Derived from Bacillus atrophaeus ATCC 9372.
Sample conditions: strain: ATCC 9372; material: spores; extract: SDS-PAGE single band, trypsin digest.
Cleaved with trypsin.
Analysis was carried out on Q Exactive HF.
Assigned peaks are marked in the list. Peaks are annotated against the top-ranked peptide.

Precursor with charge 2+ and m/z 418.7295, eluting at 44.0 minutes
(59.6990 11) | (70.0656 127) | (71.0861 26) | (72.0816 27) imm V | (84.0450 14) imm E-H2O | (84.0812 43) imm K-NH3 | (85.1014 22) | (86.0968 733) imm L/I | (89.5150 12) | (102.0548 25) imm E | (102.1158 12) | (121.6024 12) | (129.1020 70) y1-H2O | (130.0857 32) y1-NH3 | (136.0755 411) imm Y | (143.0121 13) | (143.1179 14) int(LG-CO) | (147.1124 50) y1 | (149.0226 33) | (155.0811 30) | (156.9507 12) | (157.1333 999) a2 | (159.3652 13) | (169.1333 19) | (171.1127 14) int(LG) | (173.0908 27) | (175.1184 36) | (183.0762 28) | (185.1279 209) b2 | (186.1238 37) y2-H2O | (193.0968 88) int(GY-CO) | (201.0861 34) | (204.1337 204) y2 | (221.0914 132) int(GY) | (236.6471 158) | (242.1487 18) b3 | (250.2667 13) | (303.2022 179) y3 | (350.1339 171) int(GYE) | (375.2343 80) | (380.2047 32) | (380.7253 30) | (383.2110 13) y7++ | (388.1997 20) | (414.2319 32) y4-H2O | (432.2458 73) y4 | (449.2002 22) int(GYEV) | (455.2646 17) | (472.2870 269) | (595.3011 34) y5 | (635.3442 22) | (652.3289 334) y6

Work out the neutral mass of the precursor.
Result 835.444 Da; calc: (m/z − 1.00728) × 2.

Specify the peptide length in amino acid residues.
Peptide length = 8 residues.

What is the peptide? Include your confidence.
ALGYEVGK
Estimated probability: 99%

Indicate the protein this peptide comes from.
Phosphoglycerate kinase (pgk, A0ABM5M189), residues 228 to 235.

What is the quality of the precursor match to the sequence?
Referenced to the computed m/z of 418.7293, the error is +0.6 ppm.

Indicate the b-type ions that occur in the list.
b2 and b3.

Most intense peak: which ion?
That peak, m/z 157.1333, is a2: the first 2 residues (AL), charge 1+, minus CO.